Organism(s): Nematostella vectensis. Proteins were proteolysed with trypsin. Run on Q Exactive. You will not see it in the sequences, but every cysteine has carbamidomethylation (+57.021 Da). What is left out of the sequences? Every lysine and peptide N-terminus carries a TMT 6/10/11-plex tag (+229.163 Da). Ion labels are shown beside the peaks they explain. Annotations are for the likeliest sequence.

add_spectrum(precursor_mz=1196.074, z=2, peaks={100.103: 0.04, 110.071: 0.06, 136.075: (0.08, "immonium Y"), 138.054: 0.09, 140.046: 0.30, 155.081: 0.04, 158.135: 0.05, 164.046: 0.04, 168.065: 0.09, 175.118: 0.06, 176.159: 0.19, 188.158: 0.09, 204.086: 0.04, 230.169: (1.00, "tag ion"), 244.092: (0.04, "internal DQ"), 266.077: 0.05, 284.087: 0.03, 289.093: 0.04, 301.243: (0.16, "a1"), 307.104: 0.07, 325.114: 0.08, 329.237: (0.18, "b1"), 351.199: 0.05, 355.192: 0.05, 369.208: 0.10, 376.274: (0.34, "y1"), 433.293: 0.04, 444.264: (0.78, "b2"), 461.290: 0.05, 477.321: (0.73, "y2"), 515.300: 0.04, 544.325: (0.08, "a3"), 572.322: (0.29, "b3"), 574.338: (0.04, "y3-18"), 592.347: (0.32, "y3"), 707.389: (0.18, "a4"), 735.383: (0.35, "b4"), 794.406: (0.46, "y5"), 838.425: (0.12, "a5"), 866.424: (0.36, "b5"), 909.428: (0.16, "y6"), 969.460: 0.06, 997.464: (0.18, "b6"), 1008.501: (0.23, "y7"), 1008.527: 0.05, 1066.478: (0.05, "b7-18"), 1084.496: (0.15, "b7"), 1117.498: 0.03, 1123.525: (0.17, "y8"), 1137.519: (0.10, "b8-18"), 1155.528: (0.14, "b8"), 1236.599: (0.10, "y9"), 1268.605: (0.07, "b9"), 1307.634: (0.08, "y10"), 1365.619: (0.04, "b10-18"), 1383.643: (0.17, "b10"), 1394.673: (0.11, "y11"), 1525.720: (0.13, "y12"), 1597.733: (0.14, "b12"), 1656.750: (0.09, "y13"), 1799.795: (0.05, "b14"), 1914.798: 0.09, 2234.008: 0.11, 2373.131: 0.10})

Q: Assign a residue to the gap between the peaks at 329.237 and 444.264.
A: Subtraction gives 115.027, which matches the residue mass of aspartate (D) (115.027).

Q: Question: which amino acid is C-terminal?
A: Lysine [K].

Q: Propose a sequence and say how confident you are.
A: VDQYMMSAIDVDSDDTK (firm)

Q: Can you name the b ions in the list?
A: b1, b2, b3, b4, b5, b6, b7, b8, b9, b10, b12 and b14.

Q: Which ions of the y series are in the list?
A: y1, y2, y3, y5, y6, y7, y8, y9, y10, y11, y12 and y13.

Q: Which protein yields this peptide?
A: Cadherin domain-containing protein (NEMVEDRAFT_v1g207897, A7S788), residues 497 to 513.